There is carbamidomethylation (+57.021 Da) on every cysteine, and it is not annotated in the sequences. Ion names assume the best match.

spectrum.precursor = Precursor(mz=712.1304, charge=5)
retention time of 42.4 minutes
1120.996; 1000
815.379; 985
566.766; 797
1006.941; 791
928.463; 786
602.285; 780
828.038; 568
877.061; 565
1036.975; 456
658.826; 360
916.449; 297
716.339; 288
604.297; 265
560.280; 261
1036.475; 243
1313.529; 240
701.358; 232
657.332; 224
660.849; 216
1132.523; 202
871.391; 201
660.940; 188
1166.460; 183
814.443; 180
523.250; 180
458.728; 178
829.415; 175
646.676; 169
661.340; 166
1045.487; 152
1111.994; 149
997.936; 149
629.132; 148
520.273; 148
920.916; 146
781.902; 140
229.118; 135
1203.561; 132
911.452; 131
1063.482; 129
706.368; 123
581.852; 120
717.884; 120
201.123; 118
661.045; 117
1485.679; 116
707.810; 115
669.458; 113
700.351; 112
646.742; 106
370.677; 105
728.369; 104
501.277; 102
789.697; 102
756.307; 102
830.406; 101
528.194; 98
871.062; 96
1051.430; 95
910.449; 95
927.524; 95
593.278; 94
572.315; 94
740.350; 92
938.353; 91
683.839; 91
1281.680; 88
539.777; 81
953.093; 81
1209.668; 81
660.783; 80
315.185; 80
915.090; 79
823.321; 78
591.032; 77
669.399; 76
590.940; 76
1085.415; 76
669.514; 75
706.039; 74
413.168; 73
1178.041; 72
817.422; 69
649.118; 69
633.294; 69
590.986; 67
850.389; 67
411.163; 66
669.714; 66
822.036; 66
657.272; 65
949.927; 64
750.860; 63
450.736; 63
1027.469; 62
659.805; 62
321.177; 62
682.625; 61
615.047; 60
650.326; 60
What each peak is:
201.12 internal DL-CO
229.12 internal DL
321.18 y3+
411.16 internal DSAH
413.17 internal PEEG
458.73 y9++
520.27 y5+
523.25 y10++
528.19 internal PEEGD
566.77 y11++
593.28 y12-H2O++
602.29 y12++
657.33 y6+
658.83 y13++
700.35 b6+
716.34 y14++
728.37 y7+
789.70 y23+++
815.38 b7+
828.04 y24+++
829.42 y8+
850.39 y17-NH3++
877.06 y25+++
910.45 b8-H2O+
916.45 y9+
920.92 b16++
928.46 b8+
953.09 y27+++
997.94 b18-H2O++
1006.94 b18++
1036.48 y20++
1036.98 y20++ M+1
1045.49 y10+
1063.48 b19++
1111.99 b20-H2O++
1121.00 b20++
1132.52 y11+
1203.56 y12+
1485.68 b13+
Assignment: KLAEEEDLFDSAHPEEGDLDLASESTAHAQSSK - almost certain
Calculated monoisotopic mass: 3555.6125 Da; Intensity explained: 63%; Backbone bonds with an ion: 19 of 32; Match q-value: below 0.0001; Order not fixed by the main ion series: K1-E6, S11-H13, P14-E16, G17-D18, A29-Q30, S31-K33
Likely also present: REPYGHLGPAELLEASPAAR (3+, m/z 712.04): y5+ 501.28, y6+ 572.32, y7+ 701.36, b6+ 740.35, y8+ 814.44, y9+ 927.52, y13+ 1281.68

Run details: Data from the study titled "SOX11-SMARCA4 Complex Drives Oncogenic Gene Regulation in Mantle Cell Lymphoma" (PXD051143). Sample origin: Homo sapiens. Conditions of this sample: strain: JVM2; material: nuclear protein extract; genotype: BioID2 only (control); treatment: doxycycline 0.1 ug/mL and biotin 50 uM; time: 24 h; extract: streptavidin pull-down of biotinylated proteins. Peptides were produced with trypsin as the protease. The fragmentation method was HCD, and the measurements were made on Orbitrap Fusion Lumos.